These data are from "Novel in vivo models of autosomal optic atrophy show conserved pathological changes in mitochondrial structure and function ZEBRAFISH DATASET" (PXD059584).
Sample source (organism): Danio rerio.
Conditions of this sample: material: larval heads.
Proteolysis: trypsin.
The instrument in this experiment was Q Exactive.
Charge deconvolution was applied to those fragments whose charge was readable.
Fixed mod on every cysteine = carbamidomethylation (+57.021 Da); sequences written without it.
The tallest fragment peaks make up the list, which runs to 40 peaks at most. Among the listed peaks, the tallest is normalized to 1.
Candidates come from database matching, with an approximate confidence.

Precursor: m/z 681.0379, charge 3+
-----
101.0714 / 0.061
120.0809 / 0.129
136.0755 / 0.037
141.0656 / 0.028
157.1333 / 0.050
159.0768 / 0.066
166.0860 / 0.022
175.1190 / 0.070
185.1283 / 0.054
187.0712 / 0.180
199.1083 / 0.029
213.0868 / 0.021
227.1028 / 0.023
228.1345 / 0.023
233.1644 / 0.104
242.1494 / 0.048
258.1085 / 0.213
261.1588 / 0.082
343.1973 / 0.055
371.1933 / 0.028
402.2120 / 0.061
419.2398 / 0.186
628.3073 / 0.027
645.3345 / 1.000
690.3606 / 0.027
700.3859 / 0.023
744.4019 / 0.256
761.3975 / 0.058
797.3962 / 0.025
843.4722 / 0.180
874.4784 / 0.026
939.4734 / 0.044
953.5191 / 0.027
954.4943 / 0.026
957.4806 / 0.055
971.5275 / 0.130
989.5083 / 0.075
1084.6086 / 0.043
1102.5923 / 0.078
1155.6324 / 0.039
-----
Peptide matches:
1) GEAIETTLAALQVVPEPFR | almost certain
Molecular formula: C92H149N23O29
Mass error: +1.3 ppm
Explained intensity: 83%
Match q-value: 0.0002
Order not shown by the fragments: G1-E2, E5-A10, P15-E16, P17-F18
Ions assigned: 175.1190 is y1; 419.2398 is y3; 645.3345 is y5; 744.4019 is y6; 843.4722 is y7; 971.5275 is y8; 1084.6086 is y9; 187.0712 is b2; 258.1085 is b3; 371.1933 is b4; 957.4806 is b10; 402.2120 is y3-NH3; 628.3073 is y5-NH3; 953.5191 is y8-H2O; 954.4943 is y8-NH3; 797.3962 is b8-H2O; 939.4734 is b10-H2O; 159.0768 is a2; 343.1973 is a4; 157.1333 is AI-CO internal; 185.1283 is AI internal; 199.1083 is PE-CO internal; 227.1028 is PE internal; 228.1345 is QV internal; 242.1494 is LQ internal; 101.0714 is immonium Q; 120.0809 is immonium F